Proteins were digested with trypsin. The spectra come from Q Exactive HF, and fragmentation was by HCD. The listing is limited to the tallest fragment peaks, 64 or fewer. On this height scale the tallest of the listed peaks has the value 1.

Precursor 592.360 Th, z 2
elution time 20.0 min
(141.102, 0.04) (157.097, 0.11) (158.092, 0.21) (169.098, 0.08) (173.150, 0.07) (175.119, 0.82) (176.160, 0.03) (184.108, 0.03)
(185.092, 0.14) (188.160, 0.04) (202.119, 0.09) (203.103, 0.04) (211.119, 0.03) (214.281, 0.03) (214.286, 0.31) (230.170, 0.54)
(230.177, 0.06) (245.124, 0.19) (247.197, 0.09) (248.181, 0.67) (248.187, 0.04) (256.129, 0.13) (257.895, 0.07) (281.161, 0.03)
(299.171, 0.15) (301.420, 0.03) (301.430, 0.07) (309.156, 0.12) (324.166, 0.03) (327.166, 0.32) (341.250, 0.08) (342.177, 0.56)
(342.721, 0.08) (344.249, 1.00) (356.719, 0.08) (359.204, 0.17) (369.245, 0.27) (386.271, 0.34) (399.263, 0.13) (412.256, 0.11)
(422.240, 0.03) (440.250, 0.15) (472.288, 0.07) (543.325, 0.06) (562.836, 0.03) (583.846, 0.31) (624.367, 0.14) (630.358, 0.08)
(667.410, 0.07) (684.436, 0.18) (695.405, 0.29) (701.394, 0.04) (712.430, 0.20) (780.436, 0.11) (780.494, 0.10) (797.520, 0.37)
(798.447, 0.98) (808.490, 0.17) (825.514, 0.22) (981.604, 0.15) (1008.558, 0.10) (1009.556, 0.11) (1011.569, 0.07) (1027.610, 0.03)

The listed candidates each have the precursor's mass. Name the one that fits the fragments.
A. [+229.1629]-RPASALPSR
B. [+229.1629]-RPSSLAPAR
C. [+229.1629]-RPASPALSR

A; [+229.1629]-RPASALPSR.

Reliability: secure
Fragment annotation: internal PA-28 = 141.102, internal PS-28 = 157.097, y1-17 = 158.092, internal PA = 169.098, y1 = 175.119, internal PS = 185.092, intact tag = 230.170, y2-17 = 245.124, internal PAS = 256.129, internal PASA = 327.166, y3-17 = 342.177, b5^2+ = 356.719, y3 = 359.204, b1 = 386.271, internal PASAL = 440.250, y4 = 472.288, y5 = 543.325, parent-17^2+ = 583.846, b4-17 = 624.367, y6 = 630.358, a5 = 684.436, b5-17 = 695.405, y7 = 701.394, b5 = 712.430, y8-18 = 780.436, a6 = 797.520, y8 = 798.447, b6-17 = 808.490, b6 = 825.514